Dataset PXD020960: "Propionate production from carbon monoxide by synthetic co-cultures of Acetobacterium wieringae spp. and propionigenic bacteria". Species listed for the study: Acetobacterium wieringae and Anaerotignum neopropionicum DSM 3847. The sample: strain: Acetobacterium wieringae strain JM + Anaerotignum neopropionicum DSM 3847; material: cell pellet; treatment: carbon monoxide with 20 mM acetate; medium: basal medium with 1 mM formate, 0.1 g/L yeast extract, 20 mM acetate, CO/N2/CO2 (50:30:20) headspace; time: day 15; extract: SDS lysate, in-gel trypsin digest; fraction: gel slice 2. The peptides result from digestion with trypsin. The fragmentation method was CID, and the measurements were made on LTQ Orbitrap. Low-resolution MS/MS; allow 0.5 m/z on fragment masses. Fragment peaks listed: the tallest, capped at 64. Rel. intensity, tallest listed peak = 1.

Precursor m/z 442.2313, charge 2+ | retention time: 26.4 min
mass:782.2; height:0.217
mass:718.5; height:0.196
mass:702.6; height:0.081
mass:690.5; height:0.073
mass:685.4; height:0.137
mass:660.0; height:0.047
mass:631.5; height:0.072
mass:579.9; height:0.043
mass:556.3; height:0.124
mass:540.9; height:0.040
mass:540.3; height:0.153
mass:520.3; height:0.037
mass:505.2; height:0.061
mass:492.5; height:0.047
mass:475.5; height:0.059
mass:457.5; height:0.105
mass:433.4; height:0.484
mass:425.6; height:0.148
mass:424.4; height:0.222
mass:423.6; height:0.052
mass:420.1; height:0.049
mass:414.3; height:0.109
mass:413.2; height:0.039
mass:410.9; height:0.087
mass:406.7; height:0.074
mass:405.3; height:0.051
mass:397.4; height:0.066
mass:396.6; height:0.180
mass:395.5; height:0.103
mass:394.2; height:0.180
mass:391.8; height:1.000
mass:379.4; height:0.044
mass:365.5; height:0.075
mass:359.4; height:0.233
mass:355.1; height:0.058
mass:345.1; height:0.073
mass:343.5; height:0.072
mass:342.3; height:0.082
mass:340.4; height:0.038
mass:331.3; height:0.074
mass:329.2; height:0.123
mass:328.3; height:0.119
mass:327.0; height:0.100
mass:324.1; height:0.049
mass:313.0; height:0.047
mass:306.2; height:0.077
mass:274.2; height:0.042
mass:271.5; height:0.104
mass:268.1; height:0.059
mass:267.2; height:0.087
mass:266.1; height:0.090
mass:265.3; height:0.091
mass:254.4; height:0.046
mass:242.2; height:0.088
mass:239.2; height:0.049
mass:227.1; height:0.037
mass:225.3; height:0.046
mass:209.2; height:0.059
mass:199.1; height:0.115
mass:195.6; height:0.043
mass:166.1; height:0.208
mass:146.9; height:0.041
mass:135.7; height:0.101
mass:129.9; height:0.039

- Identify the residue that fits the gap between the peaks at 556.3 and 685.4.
  gap=129.1; residue=glutamate (E); residue mass=129.0

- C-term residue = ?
  That is phenylalanine (F).

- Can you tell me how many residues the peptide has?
  The peptide has 7 residues.

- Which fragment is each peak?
  166.1 = y1 +F; 329.2 = y2 +Y; 556.3 = y4 +KV; 685.4 = y5 +E; 391.8 = y6++ +P; 199.1 = b2 +TP; 328.3 = b3 +E; 718.5 = b6 +KVY; 433.4 = prec-H2O++

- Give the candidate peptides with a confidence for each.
  1. TPEKVYF: 95%

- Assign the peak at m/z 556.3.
  Ion y4 is the peak at m/z 556.3: the last 4 residues (KVYF), charge 1+.

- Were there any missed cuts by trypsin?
  1, located after K4.

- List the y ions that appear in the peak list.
  y1, y2, y4, y5 and y6.

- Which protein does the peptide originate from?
  Aldehyde-alcohol dehydrogenase (adhE, A0A136WFY6, Anaerotignum neopropionicum), residues 472 to 478.